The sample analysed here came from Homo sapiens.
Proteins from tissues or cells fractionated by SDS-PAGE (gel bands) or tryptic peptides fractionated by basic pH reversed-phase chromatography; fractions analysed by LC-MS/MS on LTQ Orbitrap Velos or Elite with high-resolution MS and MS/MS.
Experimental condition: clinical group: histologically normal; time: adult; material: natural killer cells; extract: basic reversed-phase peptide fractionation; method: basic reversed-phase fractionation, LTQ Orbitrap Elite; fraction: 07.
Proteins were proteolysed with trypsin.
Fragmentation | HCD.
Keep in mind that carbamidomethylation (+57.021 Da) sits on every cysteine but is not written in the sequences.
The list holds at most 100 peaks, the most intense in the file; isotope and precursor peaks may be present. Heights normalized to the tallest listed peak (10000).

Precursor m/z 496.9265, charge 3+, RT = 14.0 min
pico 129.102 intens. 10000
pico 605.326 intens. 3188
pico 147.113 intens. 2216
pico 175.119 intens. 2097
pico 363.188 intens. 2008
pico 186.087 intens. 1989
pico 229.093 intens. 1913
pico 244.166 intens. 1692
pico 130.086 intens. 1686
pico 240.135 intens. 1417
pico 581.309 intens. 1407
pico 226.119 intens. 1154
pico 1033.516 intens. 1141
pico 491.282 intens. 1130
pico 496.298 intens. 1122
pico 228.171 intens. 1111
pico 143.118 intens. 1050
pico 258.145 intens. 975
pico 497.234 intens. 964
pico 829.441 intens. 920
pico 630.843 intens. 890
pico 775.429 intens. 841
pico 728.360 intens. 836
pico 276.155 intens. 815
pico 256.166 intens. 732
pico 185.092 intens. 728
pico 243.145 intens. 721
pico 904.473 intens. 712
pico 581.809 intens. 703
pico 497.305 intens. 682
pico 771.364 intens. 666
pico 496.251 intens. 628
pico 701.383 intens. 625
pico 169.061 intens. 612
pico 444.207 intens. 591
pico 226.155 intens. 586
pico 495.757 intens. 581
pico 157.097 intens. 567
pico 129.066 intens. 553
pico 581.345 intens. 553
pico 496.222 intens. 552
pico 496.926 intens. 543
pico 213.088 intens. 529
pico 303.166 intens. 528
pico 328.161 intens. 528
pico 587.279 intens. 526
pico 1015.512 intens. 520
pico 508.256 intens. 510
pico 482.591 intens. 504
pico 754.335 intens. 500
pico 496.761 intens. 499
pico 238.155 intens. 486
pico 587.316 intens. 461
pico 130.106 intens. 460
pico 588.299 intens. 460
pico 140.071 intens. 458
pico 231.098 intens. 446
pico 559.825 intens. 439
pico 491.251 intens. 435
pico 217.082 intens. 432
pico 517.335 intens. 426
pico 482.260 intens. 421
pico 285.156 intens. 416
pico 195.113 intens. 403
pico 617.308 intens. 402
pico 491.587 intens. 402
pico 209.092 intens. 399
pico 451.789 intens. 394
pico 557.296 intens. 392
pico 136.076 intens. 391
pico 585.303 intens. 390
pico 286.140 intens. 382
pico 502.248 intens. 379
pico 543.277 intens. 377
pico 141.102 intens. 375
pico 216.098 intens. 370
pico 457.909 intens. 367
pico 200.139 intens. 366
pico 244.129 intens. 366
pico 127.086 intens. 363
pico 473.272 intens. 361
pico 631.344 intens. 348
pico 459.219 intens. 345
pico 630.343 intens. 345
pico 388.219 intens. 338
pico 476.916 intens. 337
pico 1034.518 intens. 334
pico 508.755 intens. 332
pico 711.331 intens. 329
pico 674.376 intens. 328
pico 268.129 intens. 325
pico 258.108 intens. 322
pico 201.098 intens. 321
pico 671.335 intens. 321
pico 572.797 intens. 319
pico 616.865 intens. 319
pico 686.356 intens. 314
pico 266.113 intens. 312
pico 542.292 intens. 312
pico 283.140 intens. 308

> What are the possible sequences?
[Carbamyl]-GQVKEEGINKSEK [0.99]

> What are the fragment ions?
147.113 -> y1; 276.155 -> y2; 363.188 -> y3; 491.282 -> y4; 605.326 -> y5; 303.166 -> y5²⁺; 775.429 -> y7; 388.219 -> y7²⁺; 904.473 -> y8; 1033.516 -> y9; 581.309 -> y10²⁺; 630.843 -> y11²⁺; 229.093 -> b2; 328.161 -> b3; 585.303 -> b5; 771.364 -> b7; 129.102 -> y1-H2O; 130.086 -> y1-NH3; 258.145 -> y2-H2O; 473.272 -> y4-H2O; 587.316 -> y5-H2O; 588.299 -> y5-NH3; 701.383 -> y6-NH3; 1015.512 -> y9-H2O; 508.256 -> y9-H2O²⁺; 572.797 -> y10-NH3²⁺; 686.356 -> y12-NH3²⁺; 754.335 -> b7-NH3; 201.098 -> a2; 491.251 -> parent-NH3³⁺; 496.926 -> parent³⁺; 285.156 -> GIN internal; 444.207 -> KEEG internal; 459.219 -> NKSE internal; 130.106 -> y1-H2O iso1; 491.587 -> parent-NH3³⁺ iso1; 508.755 -> y9-H2O²⁺ iso1; 581.809 -> y10²⁺ iso1; 631.344 -> y11²⁺ iso1; 1034.518 -> y9 iso1